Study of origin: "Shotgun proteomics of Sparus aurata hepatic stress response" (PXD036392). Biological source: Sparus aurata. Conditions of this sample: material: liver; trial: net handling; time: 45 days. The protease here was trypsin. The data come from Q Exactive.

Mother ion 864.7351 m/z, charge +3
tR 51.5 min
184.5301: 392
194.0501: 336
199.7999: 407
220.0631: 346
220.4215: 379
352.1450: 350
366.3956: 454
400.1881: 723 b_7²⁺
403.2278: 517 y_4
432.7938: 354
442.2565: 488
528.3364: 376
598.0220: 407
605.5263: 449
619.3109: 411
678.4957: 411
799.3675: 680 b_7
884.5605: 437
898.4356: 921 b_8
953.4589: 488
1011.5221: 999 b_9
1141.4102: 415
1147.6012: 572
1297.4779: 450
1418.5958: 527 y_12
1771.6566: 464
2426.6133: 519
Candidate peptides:
  TSRPENNVIYNC(+57.02)NEDFHVGQAK (confidence 60%)
Precursor neutral mass: 2591.183 Da